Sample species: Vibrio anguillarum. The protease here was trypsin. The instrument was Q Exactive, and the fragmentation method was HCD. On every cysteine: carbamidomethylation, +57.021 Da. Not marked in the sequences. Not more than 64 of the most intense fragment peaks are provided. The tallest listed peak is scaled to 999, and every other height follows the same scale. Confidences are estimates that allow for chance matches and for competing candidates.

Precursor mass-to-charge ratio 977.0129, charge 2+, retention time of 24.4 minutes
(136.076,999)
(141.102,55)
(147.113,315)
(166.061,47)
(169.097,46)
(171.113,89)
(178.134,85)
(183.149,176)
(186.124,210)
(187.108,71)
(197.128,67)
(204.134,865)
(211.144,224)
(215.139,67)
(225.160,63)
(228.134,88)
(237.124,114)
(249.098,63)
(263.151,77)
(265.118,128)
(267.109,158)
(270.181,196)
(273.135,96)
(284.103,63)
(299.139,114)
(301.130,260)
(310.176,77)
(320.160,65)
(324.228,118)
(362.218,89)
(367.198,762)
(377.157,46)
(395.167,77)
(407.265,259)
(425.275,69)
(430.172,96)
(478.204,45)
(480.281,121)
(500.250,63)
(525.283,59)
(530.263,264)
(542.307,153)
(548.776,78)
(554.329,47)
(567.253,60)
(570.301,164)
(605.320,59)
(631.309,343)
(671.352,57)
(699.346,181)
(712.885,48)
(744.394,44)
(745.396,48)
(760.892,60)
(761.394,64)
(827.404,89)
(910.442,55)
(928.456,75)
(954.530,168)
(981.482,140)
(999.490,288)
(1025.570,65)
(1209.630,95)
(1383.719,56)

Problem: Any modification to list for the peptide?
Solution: No, none.

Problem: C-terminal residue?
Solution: Lysine, K.

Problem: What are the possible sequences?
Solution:
1) LGVYHEQTAPLITYYGK (99%)

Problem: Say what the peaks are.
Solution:
136.076: imm Y
141.102: internal AP-CO
147.113: y1
169.097: internal AP
171.113: b2
183.149: internal PL-CO
186.124: y2-H2O
187.108: y2-NH3
197.128: internal IT-H2O
204.134: y2
211.144: internal PL
215.139: internal IT
237.124: internal TY-CO
249.098: internal HE-H2O
265.118: internal TY
267.109: internal HE
270.181: b3
273.135: internal YH-CO
301.130: internal YH
320.160: internal GVY
324.228: internal PLI
367.198: y3
377.157: internal HEQ-H2O
395.167: internal HEQ
425.275: internal PLIT
430.172: internal YHE
500.250: b9++
530.263: y4
542.307: a5
548.776: b10++
570.301: b5
605.320: b11++
631.309: y5
671.352: a6
699.346: b6
744.394: y6
760.892: y13++
761.394: y13++ iso1
827.404: b7
910.442: b8-H2O
928.456: b8
954.530: y8
981.482: b9-H2O
999.490: b9
1025.570: y9
1209.630: b11
1383.719: y12

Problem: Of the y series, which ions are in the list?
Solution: y1, y2, y3, y4, y5, y6, y8, y9, y12 and y13.